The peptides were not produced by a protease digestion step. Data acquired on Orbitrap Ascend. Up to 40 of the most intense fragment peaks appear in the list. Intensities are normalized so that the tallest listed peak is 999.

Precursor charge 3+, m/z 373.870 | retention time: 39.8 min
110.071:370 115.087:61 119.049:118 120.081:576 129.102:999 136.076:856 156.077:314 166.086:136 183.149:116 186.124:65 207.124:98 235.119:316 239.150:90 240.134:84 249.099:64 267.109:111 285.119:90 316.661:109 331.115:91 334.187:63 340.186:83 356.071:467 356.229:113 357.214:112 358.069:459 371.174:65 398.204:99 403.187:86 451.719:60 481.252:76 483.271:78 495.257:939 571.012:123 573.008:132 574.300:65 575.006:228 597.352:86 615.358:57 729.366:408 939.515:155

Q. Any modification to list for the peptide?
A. No, there is none to report.

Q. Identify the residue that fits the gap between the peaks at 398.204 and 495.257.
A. A difference of 97.053 is observed; it matches proline (P), residue mass 97.053.

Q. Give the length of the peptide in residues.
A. Number of residues: 9.

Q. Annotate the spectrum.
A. 156.077 = y(1) +H | 285.119 = y(2) +E | 398.204 = y(3) +L | 495.257 = y(4) +P | 316.661 = y(5)(2+) +H | 729.366 = y(6) +P | 267.109 = y(2)-H2O | 207.124 = internal-PH-CO | 235.119 = internal-PH | 334.187 = internal-VPH | 340.186 = internal-PLE | 574.300 = internal-PHPLE | 110.071 = Imm-H | 136.076 = Imm-Y

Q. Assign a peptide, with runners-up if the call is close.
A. YKVPHPLEH
Confidence: secure, 99%

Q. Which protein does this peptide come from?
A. DNA-directed RNA polymerase II subunit RPB11-b2 (POLR2J3, Q9H1A7), residues 60 to 68; the same sequence is also encoded elsewhere (other genes: 2).

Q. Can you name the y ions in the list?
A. y1, y2, y3, y4, y5 and y6.

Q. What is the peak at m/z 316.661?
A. The ion y(5)(2+) accounts for m/z 316.661: the last 5 residues (HPLEH), charge 2+.